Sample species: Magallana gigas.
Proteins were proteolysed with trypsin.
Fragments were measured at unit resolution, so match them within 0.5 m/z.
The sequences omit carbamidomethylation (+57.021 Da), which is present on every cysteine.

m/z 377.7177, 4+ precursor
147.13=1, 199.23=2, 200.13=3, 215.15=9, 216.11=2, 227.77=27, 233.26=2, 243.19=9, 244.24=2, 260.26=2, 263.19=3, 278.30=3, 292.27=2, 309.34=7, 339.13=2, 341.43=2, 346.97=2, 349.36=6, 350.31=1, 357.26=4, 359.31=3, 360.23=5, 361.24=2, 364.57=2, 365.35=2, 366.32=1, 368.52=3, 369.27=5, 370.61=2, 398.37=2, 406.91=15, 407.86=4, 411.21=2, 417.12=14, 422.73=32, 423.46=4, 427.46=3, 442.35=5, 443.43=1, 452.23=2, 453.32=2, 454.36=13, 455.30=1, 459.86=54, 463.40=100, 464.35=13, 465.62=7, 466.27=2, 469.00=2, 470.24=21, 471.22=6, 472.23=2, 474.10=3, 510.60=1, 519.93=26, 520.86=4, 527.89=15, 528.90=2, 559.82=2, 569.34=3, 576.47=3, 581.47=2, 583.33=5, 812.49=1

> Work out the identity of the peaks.
- 454.36: y4
- 227.77: y4²⁺
- 569.34: y5 +D
- 812.49: y7 +DK
- 406.91: y7²⁺
- 463.40: y8²⁺ +L
- 519.93: y9²⁺ +L
- 576.47: y10²⁺ +L
- 422.73: y11³⁺ +N
- 243.19: b2 +LE
- 357.26: b3 +N
- 583.33: b5 +LL
- 527.89: b9²⁺
- 459.86: y12-H2O³⁺
- 215.15: a2
- 442.35: a4
- 470.24: b4 or b8²⁺
- 455.30: y4+i

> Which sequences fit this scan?
LENLLLDKDGHIK
Est. probability: 0.99

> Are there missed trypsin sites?
1 found, after K8.

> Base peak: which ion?
The peak at m/z 463.40 is the ion y8²⁺, which here means the last 8 residues (LDKDGHIK), charge 2+.